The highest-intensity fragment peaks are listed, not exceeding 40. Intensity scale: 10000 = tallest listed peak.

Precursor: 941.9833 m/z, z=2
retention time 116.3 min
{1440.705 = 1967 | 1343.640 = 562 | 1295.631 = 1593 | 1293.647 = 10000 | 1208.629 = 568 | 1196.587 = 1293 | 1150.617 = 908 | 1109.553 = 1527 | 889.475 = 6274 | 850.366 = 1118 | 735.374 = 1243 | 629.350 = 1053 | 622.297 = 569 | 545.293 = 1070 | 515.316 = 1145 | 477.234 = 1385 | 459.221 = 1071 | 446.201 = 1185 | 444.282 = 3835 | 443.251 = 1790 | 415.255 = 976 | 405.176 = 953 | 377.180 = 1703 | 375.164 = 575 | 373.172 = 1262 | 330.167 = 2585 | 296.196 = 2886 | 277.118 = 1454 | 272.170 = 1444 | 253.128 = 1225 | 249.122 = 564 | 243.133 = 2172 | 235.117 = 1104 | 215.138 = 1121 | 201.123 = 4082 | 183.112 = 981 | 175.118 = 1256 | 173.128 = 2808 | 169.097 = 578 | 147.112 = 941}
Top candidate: LSLEFPSGYPYNAPTVK
P(correct): 99%
Alternative assignments: nothing close
Modifications: none | Molecular formula: C89H131N19O26 | Calculated mass: 1881.9513 Da | Protein: Ubiquitin-conjugating enzyme E2 C (UBE2C, O00762) | Order not shown by the fragments: L1-S2, L3-E4, G8-Y9, P10-Y11, P14-V16
Assigned peaks: y1 at 147.112, internal AP at 169.097, a2 at 173.128, b2-H2O at 183.112, b2 at 201.123, internal LE-CO at 215.138, internal LE at 243.133, internal EF-CO at 249.122, internal EF at 277.118, b3-H2O at 296.196, internal SLE at 330.167, internal PYN at 375.164, internal PSGY at 405.176, a4 at 415.255, b4 at 443.251, y4 at 444.282, internal PYNA at 446.201, internal SLEF at 477.234, y5 at 515.316, y6 at 629.350, y8 at 889.475, y10 at 1109.553, y11 at 1196.587, y12 at 1293.647, y13 at 1440.705

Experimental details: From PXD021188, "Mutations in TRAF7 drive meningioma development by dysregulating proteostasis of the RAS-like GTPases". The material is from Homo sapiens. The study asks how loss of the E3 ubiquitin ligase TRAF7, mutated in meningioma, rewires the proteome of primary meningeal cells. These shotgun proteome runs likely compare TRAF7 knockdown (shTRAF7) with GFP control knockdown (shGFP), in triplicate. Conditions of this sample: material: primary meningeal cells; extract: tryptic digest, total proteome. Protein digestion was performed with trypsin. Mass spectrometer: Q Exactive HF.